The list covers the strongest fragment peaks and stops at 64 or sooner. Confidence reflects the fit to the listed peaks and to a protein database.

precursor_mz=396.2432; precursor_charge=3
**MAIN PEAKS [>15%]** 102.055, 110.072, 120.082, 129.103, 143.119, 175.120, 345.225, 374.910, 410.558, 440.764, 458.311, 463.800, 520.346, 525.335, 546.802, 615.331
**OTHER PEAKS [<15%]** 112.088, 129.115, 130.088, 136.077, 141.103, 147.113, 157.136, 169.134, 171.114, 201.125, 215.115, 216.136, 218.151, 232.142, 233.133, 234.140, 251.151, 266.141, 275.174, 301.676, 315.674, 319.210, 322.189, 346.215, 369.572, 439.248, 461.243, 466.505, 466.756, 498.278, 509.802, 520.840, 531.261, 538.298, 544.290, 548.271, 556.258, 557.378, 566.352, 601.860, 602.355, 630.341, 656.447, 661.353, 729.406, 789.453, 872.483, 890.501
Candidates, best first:
1. M(ox)LNRVVLIGR | confident, 99%
Molecular formula: C51H95N17O13S
Theoretical neutral mass: 1185.7016 Da
Share of listed intensity explained: 26%
Bond coverage: 8 of 9
Source protein: Single-stranded DNA-binding protein (DEACI_0417, A0A8S0W6F2)
Protein positions: 1-10
Protein's organism: Acididesulfobacillus acetoxydans
Neutral mass: 1185.708 Da
Residues the ladder does not order: N3-R4
Marked peaks: p-CH4SO³⁺ 374.910, y4 458.311, y8²⁺ 463.800, y3 345.225, y9²⁺ 520.346, y1 175.120, y2 232.142, y5 557.378, b5 630.341, b4²⁺ 266.141, a2 233.133, Imm-R 129.115, y6 656.447, b5²⁺ 315.674, b6 729.406, y2-NH3 215.115, Imm-R-NH3 112.088
Looks chimeric with: ISKEDAEALKTKLSDAGAK/5 at m/z 395.82, with y1 147.113, b2 201.125, y2 218.151, y3 275.174, y6 548.271, y7 661.353, y8 789.453, y9 890.501

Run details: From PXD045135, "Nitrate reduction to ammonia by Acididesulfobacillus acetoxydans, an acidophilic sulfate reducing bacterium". The sample was obtained from Acididesulfobacillus acetoxydans. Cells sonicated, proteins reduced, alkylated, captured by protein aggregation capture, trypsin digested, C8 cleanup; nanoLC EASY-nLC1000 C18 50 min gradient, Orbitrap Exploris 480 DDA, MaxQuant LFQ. Recorded for this sample: strain: DSM 29876; material: cells; medium: anoxic basal medium with glycerol and yeast extract; time: mid-exponential phase; treatment: sulfate as electron acceptor (20 mM sulfate). Proteolysis was carried out with trypsin. Instrument: Orbitrap Exploris 480 (fragmentation by HCD).